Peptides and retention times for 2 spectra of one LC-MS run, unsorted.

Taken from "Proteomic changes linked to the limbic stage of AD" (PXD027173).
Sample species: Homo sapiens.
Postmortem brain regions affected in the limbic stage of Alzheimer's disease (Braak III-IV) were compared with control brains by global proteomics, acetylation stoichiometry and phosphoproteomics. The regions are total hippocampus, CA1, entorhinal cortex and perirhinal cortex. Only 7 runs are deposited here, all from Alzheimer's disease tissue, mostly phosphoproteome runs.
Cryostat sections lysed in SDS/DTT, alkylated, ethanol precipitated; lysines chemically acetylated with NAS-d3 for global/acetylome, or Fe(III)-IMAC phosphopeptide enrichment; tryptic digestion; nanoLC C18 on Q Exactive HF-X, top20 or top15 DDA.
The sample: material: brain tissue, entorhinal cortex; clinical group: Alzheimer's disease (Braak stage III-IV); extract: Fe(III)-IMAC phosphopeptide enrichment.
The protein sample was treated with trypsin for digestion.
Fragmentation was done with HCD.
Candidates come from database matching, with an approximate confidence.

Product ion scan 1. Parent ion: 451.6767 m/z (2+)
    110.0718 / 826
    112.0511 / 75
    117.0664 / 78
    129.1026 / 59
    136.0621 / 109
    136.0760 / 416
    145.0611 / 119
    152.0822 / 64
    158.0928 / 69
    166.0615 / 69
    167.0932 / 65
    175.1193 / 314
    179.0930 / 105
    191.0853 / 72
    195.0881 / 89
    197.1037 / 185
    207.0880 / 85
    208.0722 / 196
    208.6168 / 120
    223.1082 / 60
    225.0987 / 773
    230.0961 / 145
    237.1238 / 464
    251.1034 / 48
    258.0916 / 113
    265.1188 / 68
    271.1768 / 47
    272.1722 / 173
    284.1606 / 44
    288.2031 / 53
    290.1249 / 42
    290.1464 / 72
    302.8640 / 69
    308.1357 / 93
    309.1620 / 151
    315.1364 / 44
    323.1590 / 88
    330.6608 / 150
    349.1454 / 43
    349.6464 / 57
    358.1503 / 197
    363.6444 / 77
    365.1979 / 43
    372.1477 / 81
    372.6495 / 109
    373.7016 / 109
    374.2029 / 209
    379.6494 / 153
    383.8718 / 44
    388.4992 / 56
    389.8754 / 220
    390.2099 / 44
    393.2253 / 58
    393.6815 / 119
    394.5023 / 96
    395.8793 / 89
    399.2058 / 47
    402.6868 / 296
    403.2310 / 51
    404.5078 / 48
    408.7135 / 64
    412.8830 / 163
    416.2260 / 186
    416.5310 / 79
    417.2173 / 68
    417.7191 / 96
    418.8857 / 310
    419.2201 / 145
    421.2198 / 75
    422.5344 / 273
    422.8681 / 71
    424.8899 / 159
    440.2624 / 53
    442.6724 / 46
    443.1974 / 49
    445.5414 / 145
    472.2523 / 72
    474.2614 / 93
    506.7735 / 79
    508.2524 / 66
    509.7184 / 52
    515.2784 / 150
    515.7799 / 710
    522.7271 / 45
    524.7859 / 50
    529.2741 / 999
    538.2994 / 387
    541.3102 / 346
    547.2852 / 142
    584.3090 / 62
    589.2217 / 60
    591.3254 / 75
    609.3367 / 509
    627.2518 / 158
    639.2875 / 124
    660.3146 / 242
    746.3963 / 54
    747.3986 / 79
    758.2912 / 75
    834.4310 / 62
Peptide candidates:
* GSMGS(ph)LDR 99%
What each peak is: a2+ = 117.0664, b2+ = 145.0611, y1-NH3+ = 158.0928, y1+ = 175.1193, b3-H2O+ = 258.0916, y2+ = 290.1464, y6-H3PO4++ = 330.6608, y6++ = 379.6494, prec-H3PO4++ = 402.6868, y3+ = 403.2310, prec-H2O++ = 442.6724, y4-H3PO4+ = 472.2523, y5-H3PO4+ = 529.2741, y5+ = 627.2518, y6-H3PO4+ = 660.3146, y6+ = 758.2912
Eluted at 32.3 min

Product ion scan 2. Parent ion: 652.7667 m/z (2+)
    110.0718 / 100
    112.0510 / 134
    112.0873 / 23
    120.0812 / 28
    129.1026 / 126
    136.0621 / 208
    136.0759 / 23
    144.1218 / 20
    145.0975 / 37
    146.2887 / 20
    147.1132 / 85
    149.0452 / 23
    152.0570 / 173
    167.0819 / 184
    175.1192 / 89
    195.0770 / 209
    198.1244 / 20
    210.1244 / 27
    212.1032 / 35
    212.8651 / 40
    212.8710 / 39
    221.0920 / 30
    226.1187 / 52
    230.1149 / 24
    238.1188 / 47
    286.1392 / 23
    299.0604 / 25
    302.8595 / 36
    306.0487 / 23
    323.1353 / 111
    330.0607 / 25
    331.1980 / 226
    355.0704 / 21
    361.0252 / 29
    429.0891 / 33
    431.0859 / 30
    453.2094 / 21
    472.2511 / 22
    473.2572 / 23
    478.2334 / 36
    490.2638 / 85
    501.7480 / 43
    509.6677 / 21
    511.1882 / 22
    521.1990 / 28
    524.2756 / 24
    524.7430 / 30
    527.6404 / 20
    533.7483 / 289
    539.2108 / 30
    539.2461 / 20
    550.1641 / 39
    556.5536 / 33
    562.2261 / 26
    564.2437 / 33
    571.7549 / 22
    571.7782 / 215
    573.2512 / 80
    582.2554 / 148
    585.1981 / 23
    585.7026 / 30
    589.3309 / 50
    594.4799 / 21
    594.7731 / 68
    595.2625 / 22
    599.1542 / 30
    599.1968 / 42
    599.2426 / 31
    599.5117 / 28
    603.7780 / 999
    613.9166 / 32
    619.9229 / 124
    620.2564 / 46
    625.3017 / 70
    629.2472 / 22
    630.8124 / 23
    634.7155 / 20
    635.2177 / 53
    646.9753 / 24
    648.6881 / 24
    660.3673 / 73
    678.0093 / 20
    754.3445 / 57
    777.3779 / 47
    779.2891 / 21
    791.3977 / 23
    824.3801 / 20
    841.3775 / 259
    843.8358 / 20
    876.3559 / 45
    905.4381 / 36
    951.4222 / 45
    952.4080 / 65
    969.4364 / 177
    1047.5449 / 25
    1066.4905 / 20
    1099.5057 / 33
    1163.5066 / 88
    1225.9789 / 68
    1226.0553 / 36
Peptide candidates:
* AS(ph)PQSEFM(ox)PSK 99%
What each peak is: imm F = 120.0812, y1-H2O+ = 129.1026, y1+ = 147.1132, b3-H3PO4+ = 238.1188, y3+ = 331.1980, b5-H3PO4+ = 453.2094, y4+ = 478.2334, y9-CH4SO++ = 501.7480, internal-SEFM(ox) = 511.1882, y9-H2O++ = 524.7430, y9++ = 533.7483, b6-H3PO4+ = 582.2554, prec-H3PO4++ = 603.7780, y5+ = 625.3017, y6+ = 754.3445, y7-CH4SO+ = 777.3779, y7+ = 841.3775, b8-H3PO4+ = 876.3559, y8-CH4SO+ = 905.4381, y8-H2O+ = 951.4222, y8-NH3+ = 952.4080, y8+ = 969.4364, y9+ = 1066.4905
Eluted at 47.1 min